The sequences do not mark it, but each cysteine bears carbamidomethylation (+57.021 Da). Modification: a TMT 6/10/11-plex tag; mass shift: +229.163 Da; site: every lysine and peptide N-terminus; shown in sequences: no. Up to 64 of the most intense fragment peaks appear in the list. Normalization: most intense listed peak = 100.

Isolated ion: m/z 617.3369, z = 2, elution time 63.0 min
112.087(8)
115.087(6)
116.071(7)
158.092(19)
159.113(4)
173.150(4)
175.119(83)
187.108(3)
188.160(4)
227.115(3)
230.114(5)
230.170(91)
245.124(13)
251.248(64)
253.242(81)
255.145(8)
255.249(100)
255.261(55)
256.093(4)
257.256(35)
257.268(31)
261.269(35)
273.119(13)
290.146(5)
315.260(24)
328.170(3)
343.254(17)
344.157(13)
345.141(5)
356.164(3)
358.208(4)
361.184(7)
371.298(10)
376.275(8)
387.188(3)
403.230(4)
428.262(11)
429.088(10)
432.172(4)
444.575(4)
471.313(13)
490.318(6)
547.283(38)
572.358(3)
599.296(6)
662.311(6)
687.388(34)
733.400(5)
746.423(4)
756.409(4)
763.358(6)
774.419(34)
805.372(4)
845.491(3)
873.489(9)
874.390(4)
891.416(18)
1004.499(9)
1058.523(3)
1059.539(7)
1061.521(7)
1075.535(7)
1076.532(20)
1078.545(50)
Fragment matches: y1 +R 175.119, y2 +D 290.146, y3 +A 361.184, y5 +SV 547.283, y6 +D 662.311, y7 +T 763.358, y8 +Q 891.416, b1 +I 343.254, b2 +Q 471.313, b3 +T 572.358, b4 +D 687.388, b5 +S 774.419, b6 +V 873.489, y1-NH3 158.092, y2-NH3 273.119, y3-NH3 344.157, y8-NH3 874.390, b5-H2O 756.409, a1 315.260, a5 746.423, a6 845.491, internal QTD 345.141, internal QTDS 432.172, Imm-R-NH3 112.087, whole tag 230.170
Proposed sequence: IQTDSVADR [firm]
Mods: only the fixed ones; Calculated mass: 1232.6564 Da; Precursor error: +2.3 ppm; Matched intensity: 42%; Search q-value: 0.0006; Protein match: Porphobilinogen deaminase N-terminal domain-containing protein (A0A3Q2CR38); Organism: Cyprinodon variegatus

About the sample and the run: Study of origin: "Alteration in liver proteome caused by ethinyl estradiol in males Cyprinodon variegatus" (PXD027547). Derived from Cyprinodon variegatus. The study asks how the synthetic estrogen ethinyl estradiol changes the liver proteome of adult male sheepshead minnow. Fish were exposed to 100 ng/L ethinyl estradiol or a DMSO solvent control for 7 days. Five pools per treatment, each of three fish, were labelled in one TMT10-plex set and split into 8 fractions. Recorded for this sample: run type: fraction series; material: liver; sex: male; TMT mix: 5 ethinyl estradiol 100 ng/L pools and 5 solvent control (DMSO) pools; time: 7 days exposure. Digestion of the proteins employed trypsin. Instrument = LTQ Orbitrap Elite.